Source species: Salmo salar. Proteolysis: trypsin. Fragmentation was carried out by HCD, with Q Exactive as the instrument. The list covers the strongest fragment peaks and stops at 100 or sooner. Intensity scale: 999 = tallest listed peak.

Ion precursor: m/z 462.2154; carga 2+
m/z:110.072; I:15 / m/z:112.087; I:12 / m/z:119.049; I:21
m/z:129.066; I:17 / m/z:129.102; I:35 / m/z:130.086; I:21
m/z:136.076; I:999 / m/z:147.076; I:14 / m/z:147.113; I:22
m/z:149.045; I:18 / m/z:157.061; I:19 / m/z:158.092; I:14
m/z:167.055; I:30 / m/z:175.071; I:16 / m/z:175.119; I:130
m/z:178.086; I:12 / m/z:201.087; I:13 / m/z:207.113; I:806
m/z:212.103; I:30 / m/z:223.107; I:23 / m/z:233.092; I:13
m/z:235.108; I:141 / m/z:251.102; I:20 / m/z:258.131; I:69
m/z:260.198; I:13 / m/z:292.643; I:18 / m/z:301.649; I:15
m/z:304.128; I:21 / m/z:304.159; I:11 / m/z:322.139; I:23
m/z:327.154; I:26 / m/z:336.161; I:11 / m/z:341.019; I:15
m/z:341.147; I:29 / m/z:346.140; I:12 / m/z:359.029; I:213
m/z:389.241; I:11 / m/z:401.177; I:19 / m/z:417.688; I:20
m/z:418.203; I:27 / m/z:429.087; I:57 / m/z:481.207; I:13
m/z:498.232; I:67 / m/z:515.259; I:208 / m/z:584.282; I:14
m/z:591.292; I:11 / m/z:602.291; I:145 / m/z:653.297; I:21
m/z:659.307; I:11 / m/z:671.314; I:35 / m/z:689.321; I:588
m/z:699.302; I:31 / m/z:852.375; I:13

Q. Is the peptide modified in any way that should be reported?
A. No modifications to list.

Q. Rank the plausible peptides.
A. AYSSPNER
Posterior probability: 99%
Also possible: none close

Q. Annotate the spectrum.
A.
- imm. R-NH3, 112.087
- imm. Y, 136.076
- internal SS-CO, 147.076
- internal SS-H2O, 157.061
- y1-NH3, 158.092
- internal SS, 175.071
- y1, 175.119
- a2, 207.113
- internal PN, 212.103
- internal YS-CO, 223.107
- internal YS-H2O, 233.092
- b2, 235.108
- internal YS, 251.102
- y4++, 258.131
- y5-H2O++, 292.643
- y5++, 301.649
- b3-H2O, 304.128
- y2, 304.159
- b3, 322.139
- y6-H2O++, 336.161
- internal PNE, 341.147
- y3-NH3, 401.177
- y7-H2O++, 417.688
- y3, 418.203
- y4-NH3, 498.232
- y4, 515.259
- y5-H2O, 584.282
- y5, 602.291
- y6-H2O, 671.314
- y6, 689.321
- y7, 852.375

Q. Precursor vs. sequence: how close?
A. Theory gives m/z 462.2145; the error is then +1.9 ppm.

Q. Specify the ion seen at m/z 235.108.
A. The signal at m/z 235.108 corresponds to b2, namely the first 2 residues (AY), charge 1+.

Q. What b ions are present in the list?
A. b2 and b3.